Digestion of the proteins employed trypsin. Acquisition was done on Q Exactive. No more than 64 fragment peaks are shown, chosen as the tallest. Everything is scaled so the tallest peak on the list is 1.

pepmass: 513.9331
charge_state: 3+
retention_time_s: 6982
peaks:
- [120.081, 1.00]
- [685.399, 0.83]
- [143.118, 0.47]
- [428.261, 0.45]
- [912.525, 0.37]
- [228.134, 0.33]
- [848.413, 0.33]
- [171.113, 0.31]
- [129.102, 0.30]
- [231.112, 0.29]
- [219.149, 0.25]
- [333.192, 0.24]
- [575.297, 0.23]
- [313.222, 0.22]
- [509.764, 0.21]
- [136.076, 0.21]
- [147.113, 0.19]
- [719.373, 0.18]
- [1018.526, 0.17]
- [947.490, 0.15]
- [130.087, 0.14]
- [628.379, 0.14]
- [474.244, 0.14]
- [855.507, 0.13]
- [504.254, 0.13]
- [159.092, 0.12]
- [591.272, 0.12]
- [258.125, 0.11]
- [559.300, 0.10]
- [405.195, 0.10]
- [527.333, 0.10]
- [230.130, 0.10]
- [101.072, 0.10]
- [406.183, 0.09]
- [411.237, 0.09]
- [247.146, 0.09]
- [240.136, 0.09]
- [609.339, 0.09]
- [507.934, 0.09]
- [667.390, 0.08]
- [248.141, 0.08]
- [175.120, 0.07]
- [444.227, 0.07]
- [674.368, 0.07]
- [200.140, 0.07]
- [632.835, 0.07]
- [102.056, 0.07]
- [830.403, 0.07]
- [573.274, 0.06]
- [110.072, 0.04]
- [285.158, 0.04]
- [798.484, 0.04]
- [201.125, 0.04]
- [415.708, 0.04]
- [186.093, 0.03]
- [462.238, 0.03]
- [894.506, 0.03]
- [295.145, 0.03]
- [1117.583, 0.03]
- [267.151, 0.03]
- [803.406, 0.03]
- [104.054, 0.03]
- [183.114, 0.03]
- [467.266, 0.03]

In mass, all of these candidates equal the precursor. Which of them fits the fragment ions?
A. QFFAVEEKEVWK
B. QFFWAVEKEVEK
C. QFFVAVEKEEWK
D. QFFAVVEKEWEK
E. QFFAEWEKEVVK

Choose C, QFFVAVEKEEWK.

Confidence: near certain, 99%
Annotated peaks: 101.072 = a1, 102.056 = imm(E), 120.081 = imm(F), 129.102 = y1-H2O, 130.087 = y1-NH3, 143.118 = internal-VA-CO, 147.113 = y1, 159.092 = imm(W), 171.113 = internal-VA, 219.149 = internal-FV-CO, 247.146 = internal-FV, 248.141 = a2, 258.125 = b2-H2O, 267.151 = internal-FF-CO, 295.145 = internal-FF, 333.192 = y2, 405.195 = b3-H2O, 406.183 = b3-NH3, 415.708 = y6-H2O++, 444.227 = y3-H2O, 462.238 = y3, 474.244 = y7++, 504.254 = b4-H2O, 507.934 = prec-H2O+++, 509.764 = y8++, 559.300 = y9++, 573.274 = y4-H2O, 575.297 = b5-H2O, 591.272 = y4, 632.835 = y10++, 674.368 = b6-H2O, 719.373 = y5, 803.406 = b7-H2O, 830.403 = y6-H2O, 848.413 = y6, 947.490 = y7, 1018.526 = y8, 1117.583 = y9